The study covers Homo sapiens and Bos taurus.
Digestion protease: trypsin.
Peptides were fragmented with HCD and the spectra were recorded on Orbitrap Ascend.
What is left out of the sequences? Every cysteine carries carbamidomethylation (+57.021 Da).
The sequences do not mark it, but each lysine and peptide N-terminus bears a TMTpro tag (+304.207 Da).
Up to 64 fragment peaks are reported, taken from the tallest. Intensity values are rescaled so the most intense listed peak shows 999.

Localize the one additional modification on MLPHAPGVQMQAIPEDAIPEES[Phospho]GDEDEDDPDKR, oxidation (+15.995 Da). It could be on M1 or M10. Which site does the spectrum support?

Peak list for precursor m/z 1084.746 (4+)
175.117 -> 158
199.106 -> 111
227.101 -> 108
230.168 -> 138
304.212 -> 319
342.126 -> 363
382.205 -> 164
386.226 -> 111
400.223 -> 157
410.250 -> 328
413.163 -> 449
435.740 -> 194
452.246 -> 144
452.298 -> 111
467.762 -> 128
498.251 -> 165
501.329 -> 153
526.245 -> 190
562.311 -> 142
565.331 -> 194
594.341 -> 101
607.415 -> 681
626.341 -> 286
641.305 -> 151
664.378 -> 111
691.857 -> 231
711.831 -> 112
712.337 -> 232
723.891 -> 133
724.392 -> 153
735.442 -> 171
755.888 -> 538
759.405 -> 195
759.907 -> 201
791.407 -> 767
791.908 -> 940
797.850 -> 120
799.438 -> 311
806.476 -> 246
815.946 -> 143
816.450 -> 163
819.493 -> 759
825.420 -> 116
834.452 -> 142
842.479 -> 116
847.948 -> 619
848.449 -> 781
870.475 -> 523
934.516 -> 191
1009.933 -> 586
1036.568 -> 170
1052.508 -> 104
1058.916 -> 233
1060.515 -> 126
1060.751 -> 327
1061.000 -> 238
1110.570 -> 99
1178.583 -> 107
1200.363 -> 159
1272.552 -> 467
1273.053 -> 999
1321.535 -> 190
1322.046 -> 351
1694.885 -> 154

Checked against b9^2 at 626.341, b4 at 799.438 and b5 at 870.475: M1 fits, no fit for M10. The modification is located at M1, i.e. M[Oxidation]LPHAPGVQMQAIPEDAIPEES[Phospho]GDEDEDDPDKR.

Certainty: 0.99
Annotation: y20-H3PO4^2 isotope at 1273.053 | b12^2 isotope at 791.908 | b13^2 isotope at 848.449 | b12^2 at 791.407 | y4 at 819.493 | y2 at 607.415 | b13^2 at 847.948 | y15-H3PO4^2 at 1009.933 | b11^2 at 755.888 | b5 at 870.475 | y20-H3PO4^2 at 1272.552 | internal-PEDA at 413.163 | internal-PED at 342.126 | y20^2 isotope at 1322.046 | y4^2 at 410.250 | y2^2 at 304.212 | b4 at 799.438 | b9^2 at 626.341 | b5-CH4SO at 806.476 | y15^2 at 1058.916 | b10^2 at 691.857 | b5^2 at 435.740 | b2 at 565.331 | y5 at 934.516 | y20^2 at 1321.535 | internal-PEDAI at 526.245 | b4-CH4SO at 735.442 | internal-PGVQ at 382.205 | y1 at 175.117 | b4^2 at 400.223 | b13 at 1694.885 | b2-CH4SO at 501.329 | internal-PGVQMQ at 641.305 | b1 at 452.246 | b8^2 at 562.311 | y5^2 at 467.762 | y11^2 at 797.850 | a5 at 842.479 | y9^2 at 711.831 | internal-PE-CO at 199.106 | internal-PE at 227.101 | y7 at 1178.583 | b18^2 at 1110.570